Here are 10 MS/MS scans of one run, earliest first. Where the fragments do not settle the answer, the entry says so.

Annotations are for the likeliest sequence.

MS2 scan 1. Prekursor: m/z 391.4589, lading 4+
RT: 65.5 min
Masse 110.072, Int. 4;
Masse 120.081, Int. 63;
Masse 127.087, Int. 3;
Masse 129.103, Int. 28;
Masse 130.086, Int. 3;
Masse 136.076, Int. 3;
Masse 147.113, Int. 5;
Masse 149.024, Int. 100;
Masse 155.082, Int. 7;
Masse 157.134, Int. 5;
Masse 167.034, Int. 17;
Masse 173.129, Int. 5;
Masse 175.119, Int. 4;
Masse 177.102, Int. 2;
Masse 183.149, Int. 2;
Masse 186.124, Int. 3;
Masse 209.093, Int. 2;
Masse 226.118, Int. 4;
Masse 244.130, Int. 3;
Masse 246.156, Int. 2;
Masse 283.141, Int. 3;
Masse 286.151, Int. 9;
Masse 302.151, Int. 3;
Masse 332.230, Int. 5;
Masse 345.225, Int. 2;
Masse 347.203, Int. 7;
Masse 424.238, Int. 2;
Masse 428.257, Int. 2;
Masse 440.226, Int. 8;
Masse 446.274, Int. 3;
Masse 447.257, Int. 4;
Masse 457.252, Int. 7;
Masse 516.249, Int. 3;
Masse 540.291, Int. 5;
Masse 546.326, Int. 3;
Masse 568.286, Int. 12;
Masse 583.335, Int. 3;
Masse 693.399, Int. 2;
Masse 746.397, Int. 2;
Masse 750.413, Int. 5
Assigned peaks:
  147.113 y1 +K
  332.230 y3 +GK
  447.257 y4 +D
  546.326 y5 +V
  693.399 y6 +F
  347.203 y6(2+)
  750.413 y7 +G
  424.238 y8(2+) +P
  286.151 b2 +RE
  440.226 b4 +PG
  568.286 b5 +Q
  129.103 y1-18
  130.086 y1-17
  540.291 a5
  283.141 int PGQ
  302.151 int FPG
  516.249 int PGFVD
  120.081 immonium F
Best match: REPGQFPGFVDGKK via the M+1 peak [secure, 99%]

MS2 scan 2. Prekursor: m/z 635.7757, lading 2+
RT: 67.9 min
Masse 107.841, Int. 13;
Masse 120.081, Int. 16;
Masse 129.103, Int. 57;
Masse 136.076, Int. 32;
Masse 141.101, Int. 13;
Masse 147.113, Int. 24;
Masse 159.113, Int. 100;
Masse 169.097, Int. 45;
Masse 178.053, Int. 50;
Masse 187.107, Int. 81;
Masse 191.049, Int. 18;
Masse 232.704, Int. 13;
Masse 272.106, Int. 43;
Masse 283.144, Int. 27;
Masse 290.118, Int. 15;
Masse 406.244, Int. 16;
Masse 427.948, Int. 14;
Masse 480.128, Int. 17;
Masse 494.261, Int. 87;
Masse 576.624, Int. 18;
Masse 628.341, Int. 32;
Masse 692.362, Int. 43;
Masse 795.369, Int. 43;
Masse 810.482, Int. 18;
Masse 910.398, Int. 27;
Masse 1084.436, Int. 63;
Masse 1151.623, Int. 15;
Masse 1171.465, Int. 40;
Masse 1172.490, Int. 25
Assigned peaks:
  147.113 y1 +K
  494.261 y4 +PYS
  692.362 y6 +PT
  795.369 y7 +C
  910.398 y8 +D
  1084.436 y10 +CA
  1171.465 y11 +S
  187.107 b2 +VS
  290.118 b3 +C
  129.103 y1-18
  169.097 b2-18
  272.106 b3-18
  159.113 a2
  191.049 int SC
  136.076 immonium Y
Best match: VSCADCPTPYSK [secure, 99%]

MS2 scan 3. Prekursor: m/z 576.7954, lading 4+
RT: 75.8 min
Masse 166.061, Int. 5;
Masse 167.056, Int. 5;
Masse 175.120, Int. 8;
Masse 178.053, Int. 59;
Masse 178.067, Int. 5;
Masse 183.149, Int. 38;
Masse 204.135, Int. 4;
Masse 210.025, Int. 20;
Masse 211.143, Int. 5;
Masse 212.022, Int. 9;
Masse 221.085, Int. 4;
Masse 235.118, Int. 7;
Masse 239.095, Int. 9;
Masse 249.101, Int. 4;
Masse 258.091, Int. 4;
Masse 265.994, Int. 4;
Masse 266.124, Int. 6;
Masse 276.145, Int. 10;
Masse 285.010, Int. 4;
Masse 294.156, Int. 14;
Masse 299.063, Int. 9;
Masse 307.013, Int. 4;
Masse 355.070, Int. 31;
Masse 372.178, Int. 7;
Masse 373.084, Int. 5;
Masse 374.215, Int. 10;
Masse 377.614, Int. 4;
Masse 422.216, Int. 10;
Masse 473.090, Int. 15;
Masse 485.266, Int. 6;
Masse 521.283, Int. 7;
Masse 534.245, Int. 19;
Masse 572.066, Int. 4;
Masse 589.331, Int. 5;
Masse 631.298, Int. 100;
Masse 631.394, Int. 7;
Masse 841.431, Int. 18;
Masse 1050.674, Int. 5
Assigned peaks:
  175.120 y1 +R
  374.215 y3 +AQ
  534.245 y4 +C[Carbamidomethyl]
  631.298 y5 +P
  841.431 y7 +PI
  294.156 b3 +GVH
  422.216 b4 +Q
  521.283 b5 +V
  276.145 b3-18
  183.149 int LP-28
  211.143 int LP
  235.118 int HP
  258.091 int PC[Carbamidomethyl]
  266.124 int HQ
  372.178 int HPH
Best match: GVHQVGYTHPHHLPIPC[Carbamidomethyl]AQR [probable, 90%]

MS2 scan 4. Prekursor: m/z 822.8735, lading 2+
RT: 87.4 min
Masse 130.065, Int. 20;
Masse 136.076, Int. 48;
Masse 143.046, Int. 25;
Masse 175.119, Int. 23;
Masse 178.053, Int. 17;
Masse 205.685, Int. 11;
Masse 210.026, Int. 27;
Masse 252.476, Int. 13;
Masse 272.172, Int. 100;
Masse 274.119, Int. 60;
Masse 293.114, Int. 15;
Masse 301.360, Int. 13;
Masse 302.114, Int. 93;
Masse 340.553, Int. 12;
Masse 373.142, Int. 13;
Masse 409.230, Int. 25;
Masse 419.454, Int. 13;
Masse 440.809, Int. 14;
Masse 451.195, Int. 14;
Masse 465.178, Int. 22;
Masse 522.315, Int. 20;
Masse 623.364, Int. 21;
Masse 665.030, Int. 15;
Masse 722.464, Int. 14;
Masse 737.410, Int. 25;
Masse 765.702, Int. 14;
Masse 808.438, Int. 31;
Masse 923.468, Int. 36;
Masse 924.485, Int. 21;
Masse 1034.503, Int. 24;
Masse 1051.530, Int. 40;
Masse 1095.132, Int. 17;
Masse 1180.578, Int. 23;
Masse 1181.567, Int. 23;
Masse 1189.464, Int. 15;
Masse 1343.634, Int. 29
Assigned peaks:
  175.119 y1 +R
  272.172 y2 +P
  409.230 y3 +H
  522.315 y4 +L
  623.364 y5 +T
  737.410 y6 +N
  808.438 y7 +A
  923.468 y8 +D
  1051.530 y9 +Q
  1180.578 y10 +E
  1343.634 y11 +Y
  302.114 b2 +DW
  465.178 b3 +Y
  1034.503 y9-17
  274.119 a2
  293.114 int YE
  136.076 immonium Y
Best match: DWYEQDANTLHPR [secure, 99%]

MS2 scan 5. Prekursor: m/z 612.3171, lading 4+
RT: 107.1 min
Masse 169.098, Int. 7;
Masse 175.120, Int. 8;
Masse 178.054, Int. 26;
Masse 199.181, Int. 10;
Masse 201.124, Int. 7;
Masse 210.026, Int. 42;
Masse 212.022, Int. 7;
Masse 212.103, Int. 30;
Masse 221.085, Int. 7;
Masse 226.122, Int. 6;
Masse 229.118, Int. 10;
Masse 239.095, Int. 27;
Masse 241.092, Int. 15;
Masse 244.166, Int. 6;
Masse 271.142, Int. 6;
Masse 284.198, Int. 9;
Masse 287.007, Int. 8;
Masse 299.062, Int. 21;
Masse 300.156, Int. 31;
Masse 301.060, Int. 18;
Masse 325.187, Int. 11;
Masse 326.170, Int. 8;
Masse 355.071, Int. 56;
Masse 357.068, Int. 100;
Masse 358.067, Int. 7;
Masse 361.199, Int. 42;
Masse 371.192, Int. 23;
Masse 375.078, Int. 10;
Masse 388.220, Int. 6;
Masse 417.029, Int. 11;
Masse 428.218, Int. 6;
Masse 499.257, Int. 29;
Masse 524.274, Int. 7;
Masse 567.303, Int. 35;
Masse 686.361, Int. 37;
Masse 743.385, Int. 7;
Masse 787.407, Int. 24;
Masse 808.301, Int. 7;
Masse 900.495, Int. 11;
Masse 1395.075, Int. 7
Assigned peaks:
  175.120 y1 +R
  361.199 y2 +W
  686.361 y5 +PLD
  787.407 y6 +T
  900.495 y7 +L
  567.303 b5
  325.187 int PNL
  326.170 int PLD
Best match: RVSSHPAGGGNGGSPNLLTPLDWR via the M+1 peak [probable, 90%]

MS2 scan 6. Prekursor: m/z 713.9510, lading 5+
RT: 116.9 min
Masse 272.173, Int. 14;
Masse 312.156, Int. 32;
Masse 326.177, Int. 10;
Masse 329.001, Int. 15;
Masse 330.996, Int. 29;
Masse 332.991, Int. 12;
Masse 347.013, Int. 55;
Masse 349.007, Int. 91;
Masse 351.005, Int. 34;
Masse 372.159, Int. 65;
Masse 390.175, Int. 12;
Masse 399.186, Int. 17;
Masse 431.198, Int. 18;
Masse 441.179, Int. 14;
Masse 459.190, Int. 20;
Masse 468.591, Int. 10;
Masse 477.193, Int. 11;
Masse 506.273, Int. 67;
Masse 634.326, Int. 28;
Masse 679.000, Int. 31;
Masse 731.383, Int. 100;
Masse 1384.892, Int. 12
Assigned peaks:
  272.173 y2 +PR
  506.273 y4 +YA
  634.326 y5 +Q
  731.383 y6 +P
  390.175 b3 +ELM[Oxidation]
  477.193 b4 +S
  326.177 y3-17
  372.159 b3-18
  459.190 b4-18
  312.156 int PVD
  399.186 int SPVD
  431.198 int M[Oxidation]SPV
Best match: ELM[Oxidation]SPVDPLGGLAHKDYYRDPATGYAPQYAPR via the M+1 peak [uncertain, 60%]

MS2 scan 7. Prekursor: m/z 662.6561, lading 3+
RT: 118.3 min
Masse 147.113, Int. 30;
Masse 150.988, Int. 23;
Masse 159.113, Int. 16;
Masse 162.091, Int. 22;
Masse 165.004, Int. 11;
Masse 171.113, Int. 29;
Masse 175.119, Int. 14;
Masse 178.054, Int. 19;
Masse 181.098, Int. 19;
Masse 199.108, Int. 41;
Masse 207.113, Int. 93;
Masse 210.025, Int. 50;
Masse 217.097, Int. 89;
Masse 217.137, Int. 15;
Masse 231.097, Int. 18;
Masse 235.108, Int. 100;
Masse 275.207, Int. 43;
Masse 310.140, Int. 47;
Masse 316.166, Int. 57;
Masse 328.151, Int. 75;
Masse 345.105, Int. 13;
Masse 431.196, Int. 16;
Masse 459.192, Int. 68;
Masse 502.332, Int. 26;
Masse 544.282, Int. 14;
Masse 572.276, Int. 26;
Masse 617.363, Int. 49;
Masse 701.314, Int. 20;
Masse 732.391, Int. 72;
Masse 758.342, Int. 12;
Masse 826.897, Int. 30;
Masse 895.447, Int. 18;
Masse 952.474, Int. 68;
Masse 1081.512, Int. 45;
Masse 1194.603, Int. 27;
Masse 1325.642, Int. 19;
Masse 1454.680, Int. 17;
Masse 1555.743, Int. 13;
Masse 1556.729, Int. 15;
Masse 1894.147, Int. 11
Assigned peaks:
  147.113 y1 +K
  275.207 y2 +K
  502.332 y4 +NI
  617.363 y5 +D
  732.391 y6 +N[Deamidated]
  895.447 y7 +Y
  952.474 y8 +G
  1081.512 y9 +E
  1194.603 y10 +L
  1325.642 y11 +M
  1454.680 y12 +E
  1555.743 y13 +T
  826.897 y14(2+) +P
  235.108 b2 +FS
  217.097 b2-18
  316.166 b3-18
  207.113 a2
  171.113 int PT-28
  181.098 int PT-18
  199.108 int PT
  231.097 int TE
  310.140 int PTE-18
  328.151 int PTE
  345.105 int N[Deamidated]DN
  431.196 int MLEG
  459.192 int PTEM
  572.276 int PTEML
  701.314 int PTEMLE
Best match: FSVPTEMLEGYN[Deamidated]DNIKK [secure, 99%]

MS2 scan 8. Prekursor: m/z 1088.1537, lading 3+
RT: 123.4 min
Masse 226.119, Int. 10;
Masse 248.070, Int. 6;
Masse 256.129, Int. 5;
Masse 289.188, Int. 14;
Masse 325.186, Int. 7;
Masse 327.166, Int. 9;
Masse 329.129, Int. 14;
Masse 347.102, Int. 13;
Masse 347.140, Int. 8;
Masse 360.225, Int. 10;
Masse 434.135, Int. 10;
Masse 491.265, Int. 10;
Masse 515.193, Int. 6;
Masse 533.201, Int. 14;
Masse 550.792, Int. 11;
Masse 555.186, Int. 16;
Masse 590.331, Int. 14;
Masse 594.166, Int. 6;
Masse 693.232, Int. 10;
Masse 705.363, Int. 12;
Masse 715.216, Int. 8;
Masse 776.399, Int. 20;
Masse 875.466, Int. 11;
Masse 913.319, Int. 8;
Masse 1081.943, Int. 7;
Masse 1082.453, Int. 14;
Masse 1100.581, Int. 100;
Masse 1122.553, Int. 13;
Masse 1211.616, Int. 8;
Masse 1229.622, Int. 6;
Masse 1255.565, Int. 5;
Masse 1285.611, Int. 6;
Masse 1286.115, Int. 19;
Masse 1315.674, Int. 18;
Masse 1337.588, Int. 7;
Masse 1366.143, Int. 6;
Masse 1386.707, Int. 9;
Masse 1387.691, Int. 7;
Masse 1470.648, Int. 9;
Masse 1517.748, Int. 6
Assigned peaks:
  289.188 y3 +AAK
  360.225 y4 +A
  491.265 y5 +M
  590.331 y6 +V
  705.363 y7 +D
  776.399 y8 +A
  875.466 y9 +V
  1100.581 y11 +PQ
  550.792 y11(2+)
  1315.674 y13 +SQ
  1386.707 y14 +A
  1517.748 y15 +M
  1285.611 y24(2+)
  347.140 b3 +VSC[Carbamidomethyl]
  533.201 b5 +AD
  693.232 b6 +C[Carbamidomethyl]
  1081.943 b19(2+)
  1211.616 y12-17
  329.129 b3-18
  515.193 b5-18
  226.119 int QP
  248.070 int SC[Carbamidomethyl]
  325.186 int PQV
  347.102 int C[Carbamidomethyl]AD
  434.135 int SC[Carbamidomethyl]AD
  1082.453 b19(2+) 13C
Best match: VSC[Carbamidomethyl]ADC[Carbamidomethyl]PTPYSKDIEMASQPQVADVMAAAK, carrying a sodium ion in place of a proton (+21.982 Da) at an undetermined site [uncertain, 40%]

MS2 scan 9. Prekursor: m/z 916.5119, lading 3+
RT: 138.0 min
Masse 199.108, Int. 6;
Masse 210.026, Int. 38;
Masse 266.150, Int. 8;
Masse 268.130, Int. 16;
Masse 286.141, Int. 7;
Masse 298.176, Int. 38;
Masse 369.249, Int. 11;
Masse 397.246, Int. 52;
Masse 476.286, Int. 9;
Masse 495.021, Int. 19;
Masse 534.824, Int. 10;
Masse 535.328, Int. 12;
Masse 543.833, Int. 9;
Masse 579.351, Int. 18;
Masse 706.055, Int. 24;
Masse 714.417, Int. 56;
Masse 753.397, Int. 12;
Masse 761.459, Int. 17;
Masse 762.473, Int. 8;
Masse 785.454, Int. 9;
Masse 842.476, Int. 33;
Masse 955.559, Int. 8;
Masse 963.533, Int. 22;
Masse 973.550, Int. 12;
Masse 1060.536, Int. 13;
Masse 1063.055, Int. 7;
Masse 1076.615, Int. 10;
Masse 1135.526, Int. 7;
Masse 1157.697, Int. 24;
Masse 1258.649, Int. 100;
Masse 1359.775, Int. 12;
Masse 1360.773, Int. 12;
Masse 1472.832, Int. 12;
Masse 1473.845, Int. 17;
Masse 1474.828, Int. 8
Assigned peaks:
  714.417 y7
  785.454 y8 +A
  842.476 y9 +G
  1258.649 y13
  298.176 b3 +SPL
  397.246 b4 +V
  1157.697 b12
  476.286 b5-18
  955.559 b10-18
  369.249 a4
  199.108 int PT
  266.150 int PPA
  268.130 int PTS-18
  286.141 int PTS
Best match: SPLVPLPPATLAM[Oxidation]ALPTSMGAPAASQLK via the M+1 peak [probable, 90%]

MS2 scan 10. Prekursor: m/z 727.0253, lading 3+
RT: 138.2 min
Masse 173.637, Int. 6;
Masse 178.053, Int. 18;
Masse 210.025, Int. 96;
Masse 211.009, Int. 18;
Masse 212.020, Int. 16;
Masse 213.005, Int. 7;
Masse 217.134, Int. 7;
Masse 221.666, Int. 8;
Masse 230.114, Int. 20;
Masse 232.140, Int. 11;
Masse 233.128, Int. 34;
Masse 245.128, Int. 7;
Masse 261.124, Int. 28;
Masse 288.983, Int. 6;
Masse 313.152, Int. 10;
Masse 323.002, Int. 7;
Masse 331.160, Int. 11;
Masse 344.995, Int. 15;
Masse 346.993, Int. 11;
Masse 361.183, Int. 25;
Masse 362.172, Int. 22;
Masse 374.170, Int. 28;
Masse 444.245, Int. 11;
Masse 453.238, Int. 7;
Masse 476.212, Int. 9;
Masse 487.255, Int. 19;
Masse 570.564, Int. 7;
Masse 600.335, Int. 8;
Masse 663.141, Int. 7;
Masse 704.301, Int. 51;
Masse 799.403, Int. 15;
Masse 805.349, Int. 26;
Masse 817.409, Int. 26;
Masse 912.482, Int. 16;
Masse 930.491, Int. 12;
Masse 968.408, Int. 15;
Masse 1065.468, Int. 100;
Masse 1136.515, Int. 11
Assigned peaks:
  232.140 y2 +GR
  361.183 y3 +E
  476.212 y4 +D
  704.301 y6 +PM
  805.349 y7 +T
  968.408 y8 +Y
  1065.468 y9 +P
  1136.515 y10 +A
  230.114 b2 +TQ
  331.160 b3 +T
  444.245 b4 +L
  817.409 b7 +PFE
  930.491 b8 +L
  313.152 b3-18
  799.403 b7-18
  912.482 b8-18
  217.134 int PF-28
  233.128 int PY-28
  245.128 int PF
  261.124 int PY
  362.172 int PYT
  374.170 int PFE
  487.255 int LPFE
  600.335 int PFELL
Best match: TQTLPFELLAPYTPMDEGR [probable, 90%]

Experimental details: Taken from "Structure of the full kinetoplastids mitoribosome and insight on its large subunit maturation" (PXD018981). Species in the dataset: Leishmania tarentolae and Trypanosoma cruzi cruzi. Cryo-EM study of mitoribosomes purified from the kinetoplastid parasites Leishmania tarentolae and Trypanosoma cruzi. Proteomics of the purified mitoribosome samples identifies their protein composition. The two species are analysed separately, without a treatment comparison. Digestion was done with trypsin. Which instrument? Q Exactive.